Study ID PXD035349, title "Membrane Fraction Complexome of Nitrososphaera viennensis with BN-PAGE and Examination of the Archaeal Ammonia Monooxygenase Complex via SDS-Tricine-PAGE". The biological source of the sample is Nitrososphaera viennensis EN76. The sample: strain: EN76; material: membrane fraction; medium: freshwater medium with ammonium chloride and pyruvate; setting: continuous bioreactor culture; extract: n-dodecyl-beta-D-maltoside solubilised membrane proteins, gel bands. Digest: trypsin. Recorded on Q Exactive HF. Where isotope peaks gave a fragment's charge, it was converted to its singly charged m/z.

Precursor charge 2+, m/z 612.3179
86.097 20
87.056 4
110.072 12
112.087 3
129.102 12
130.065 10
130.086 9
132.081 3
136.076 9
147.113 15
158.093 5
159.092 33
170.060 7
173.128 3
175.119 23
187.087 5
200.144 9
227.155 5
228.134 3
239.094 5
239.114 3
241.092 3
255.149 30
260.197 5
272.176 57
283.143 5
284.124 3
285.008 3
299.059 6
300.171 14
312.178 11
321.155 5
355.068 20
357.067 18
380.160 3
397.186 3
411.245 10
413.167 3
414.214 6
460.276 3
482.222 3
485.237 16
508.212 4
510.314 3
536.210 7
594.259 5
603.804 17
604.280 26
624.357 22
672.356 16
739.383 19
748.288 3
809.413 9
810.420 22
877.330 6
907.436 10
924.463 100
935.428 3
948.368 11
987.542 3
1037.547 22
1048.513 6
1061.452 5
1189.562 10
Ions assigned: 175.119 y1 +R | 312.178 y2 +H | 411.245 y3 +V | 510.314 y4 +V | 624.357 y5 +N | 739.383 y6 +D | 810.420 y7 +A | 924.463 y8 +N | 1037.547 y9 +L | 300.171 b2 +WL | 414.214 b3 +N | 158.093 y1-NH3 | 907.436 y8-NH3 | 397.186 b3-NH3 | 272.176 a2 | 603.804 p-NH3++ | 228.134 int. LN | 86.097 immonium L/I | 87.056 immonium N | 110.072 immonium H | 112.087 immonium R-NH3 | 159.092 immonium W
Possible peptides: {"WLNADNVVHR": "firm, 99%"}
Mods: none
Formula: C54H82N18O15
Precursor error: +0.4 ppm
Cleavages seen: 9 of 9
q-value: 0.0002
Protein match: Uncharacterized protein (NVIE_012040, A0A060HIU4)
Neutral mass: 1222.621 Da
Residues whose order the peaks leave open: none